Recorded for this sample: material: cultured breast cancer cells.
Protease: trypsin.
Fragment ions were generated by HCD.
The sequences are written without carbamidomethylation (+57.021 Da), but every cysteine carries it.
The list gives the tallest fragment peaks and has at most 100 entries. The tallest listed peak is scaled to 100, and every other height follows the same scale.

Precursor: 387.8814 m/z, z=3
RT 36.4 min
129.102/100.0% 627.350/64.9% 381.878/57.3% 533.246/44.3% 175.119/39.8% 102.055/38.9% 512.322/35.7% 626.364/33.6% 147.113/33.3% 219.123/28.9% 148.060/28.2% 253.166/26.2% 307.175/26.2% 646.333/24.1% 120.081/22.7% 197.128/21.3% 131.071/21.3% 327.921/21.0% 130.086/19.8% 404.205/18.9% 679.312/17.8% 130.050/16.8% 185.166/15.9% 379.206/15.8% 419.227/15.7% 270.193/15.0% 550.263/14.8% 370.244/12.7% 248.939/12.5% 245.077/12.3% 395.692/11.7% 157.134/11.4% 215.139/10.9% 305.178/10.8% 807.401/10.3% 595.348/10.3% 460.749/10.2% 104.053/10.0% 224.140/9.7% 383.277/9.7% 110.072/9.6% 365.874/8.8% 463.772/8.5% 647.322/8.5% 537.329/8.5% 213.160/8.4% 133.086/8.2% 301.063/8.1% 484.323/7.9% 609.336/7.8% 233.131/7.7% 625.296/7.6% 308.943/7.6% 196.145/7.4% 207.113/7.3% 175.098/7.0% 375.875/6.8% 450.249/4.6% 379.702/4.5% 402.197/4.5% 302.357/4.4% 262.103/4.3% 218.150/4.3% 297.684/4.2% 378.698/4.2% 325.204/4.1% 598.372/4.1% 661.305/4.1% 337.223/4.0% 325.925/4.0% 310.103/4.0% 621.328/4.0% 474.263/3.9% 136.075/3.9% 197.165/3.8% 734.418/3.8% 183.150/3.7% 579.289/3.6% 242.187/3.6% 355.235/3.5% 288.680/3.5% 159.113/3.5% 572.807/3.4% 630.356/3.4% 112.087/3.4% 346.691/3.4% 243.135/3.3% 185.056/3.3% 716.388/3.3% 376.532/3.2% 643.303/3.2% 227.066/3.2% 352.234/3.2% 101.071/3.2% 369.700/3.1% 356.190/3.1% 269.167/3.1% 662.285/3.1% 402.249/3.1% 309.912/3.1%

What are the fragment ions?
101.071 [a1], 102.055 [imm(E)], 104.053 [imm(M)], 129.102 [y1-H2O], 130.086 [y1-NH3], 147.113 [y1], 218.150 [y2], 224.140 [b2-H2O], 297.684 [b5-H2O++], 305.178 [y3], 337.223 [b3-H2O], 355.235 [b3], 381.878 [p-H2O+++], 395.692 [y7-NH3++], 402.197 [y4-NH3], 404.205 [y7++], 419.227 [y4], 460.749 [y8++], 533.246 [y5-NH3], 550.263 [y5], 595.348 [b5-NH3], 661.305 [y6-H2O], 662.285 [y6-NH3], 679.312 [y6], 807.401 [y7]

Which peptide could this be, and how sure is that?
QLIKEMNSAK (0.99)